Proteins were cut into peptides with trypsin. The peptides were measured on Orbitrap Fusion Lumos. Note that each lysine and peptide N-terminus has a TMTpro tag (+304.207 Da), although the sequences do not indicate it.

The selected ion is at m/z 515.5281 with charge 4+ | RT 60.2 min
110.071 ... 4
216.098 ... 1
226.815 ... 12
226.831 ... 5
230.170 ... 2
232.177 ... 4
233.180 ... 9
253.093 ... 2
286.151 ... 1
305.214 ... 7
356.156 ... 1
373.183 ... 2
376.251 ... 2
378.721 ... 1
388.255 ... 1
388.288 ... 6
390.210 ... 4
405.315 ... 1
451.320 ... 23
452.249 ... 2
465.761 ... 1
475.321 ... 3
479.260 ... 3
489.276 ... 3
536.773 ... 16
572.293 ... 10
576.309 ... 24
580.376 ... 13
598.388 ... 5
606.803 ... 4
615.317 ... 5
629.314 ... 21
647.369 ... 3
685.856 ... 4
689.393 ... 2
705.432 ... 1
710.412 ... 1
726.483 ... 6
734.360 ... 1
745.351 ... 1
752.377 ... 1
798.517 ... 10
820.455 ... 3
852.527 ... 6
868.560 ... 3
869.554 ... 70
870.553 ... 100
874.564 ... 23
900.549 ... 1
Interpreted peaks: 390.210 [y3] | 489.276 [y4] | 576.309 [y5] | 689.393 [y6] | 376.251 [b1] | 475.321 [b2] | 705.432 [b4] | 820.455 [b5] | 479.260 [b6^2] | 536.773 [b7^2] | 572.293 [b8^2] | 629.314 [b9^2] | 685.856 [b10^2] | 286.151 [y2-17] | 373.183 [y3-17] | 734.360 [y13-18^2] | 110.071 [immonium H] | 305.214 [whole tag]
Sequences that fit:
- AVVMDHDANIISVSQR (confidence 0.99)
Formula: C81[13C]7H148N24[15N]2O28S | Explained intensity: 26% | Backbone bonds with an ion: 12 of 15 | Precursor neutral mass: 2058.083 Da